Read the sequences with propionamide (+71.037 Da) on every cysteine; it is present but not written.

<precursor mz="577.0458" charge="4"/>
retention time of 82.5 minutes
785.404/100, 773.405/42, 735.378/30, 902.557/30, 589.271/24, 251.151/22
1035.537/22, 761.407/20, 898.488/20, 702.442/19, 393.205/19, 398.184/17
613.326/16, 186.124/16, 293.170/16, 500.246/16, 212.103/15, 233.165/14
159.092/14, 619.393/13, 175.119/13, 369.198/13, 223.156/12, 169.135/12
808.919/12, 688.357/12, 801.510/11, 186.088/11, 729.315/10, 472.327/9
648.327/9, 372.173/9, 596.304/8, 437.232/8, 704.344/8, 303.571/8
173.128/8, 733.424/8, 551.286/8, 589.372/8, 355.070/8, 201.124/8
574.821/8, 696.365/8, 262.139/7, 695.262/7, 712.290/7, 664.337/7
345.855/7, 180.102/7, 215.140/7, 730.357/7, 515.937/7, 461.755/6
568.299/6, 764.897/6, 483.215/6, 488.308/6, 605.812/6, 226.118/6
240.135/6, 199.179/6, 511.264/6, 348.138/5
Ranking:
#1 GKENALM[+15.9949]PNWLHLPVGYHGR (prob. 99%)
Monoisotopic mass: 2304.1586 Da
Error: -1.9 ppm
Backbone bonds with an ion: 12 of 19
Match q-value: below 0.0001
Order not fixed by the main ion series: G1-K2, N4-A5, P8-W10, V15-Y17, H18-G19
Labelled peaks:
ion	m/z
y1	175.119
y3	369.198
y6	688.357
y7	785.404
y7²⁺	393.205
y8	898.488
y9	1035.537
y9³⁺	345.855
y10²⁺	574.821
y13²⁺	773.405
y13³⁺	515.937
y17³⁺	664.337
b2	186.124
b5	500.246
b6	613.326
b12²⁺	704.344
y13-NH3²⁺	764.897
b5-NH3	483.215
b6-NH3	596.304
b7-CH4SO	696.365
b7-NH3²⁺	372.173
int NA	186.088
int PN	212.103
int LH-CO	223.156
int LH	251.151
int PNW	398.184
int PNWL	511.264
int PNWLH	648.327
int PNWLHL	761.407
immonium W	159.092
Likely interfering peptide: DNSQVNAVTVLTLLDK [z=3] - y2 262.139, y4 488.308, y6 702.442, b7 729.315, y7 801.510, y8 902.557

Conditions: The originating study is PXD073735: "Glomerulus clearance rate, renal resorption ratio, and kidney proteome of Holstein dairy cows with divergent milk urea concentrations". The sample comes from Bos taurus. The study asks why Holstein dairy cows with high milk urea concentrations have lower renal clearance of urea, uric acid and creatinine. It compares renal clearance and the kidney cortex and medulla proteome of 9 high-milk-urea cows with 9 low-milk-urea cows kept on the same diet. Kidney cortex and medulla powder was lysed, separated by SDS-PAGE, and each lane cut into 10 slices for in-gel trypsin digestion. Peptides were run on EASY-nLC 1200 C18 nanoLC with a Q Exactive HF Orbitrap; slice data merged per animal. The digest was prepared with trypsin. Spectra from Q Exactive HF.